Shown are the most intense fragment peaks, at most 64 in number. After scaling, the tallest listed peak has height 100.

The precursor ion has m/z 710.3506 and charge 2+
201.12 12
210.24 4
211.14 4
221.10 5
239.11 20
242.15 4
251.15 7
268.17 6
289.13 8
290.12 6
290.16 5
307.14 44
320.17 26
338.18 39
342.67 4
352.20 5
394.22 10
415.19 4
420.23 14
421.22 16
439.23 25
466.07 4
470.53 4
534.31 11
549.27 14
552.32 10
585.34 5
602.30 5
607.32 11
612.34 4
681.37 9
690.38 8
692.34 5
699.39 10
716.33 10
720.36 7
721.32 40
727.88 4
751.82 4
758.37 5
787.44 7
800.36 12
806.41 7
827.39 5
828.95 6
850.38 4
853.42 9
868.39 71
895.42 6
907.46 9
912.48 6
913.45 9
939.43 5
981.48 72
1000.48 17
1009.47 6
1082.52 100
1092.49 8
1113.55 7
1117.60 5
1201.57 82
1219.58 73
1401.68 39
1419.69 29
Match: EER[Label:13C(6)]YHFLEER[Label:13C(6)] (40%)
Neutral mass: 1418.687 Da
Annotation: b3 421.22, y3 439.23, y4-H2O 534.31, y4 552.32, y5-H2O 681.37, y5 699.39, b7 981.48

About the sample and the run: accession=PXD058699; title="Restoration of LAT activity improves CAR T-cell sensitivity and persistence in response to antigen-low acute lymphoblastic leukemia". Species of origin: Homo sapiens. Enzymatic digestion was performed using trypsin. Run on Q Exactive HF-X. Fragments with a clear isotope pattern were recalculated as singly charged ions.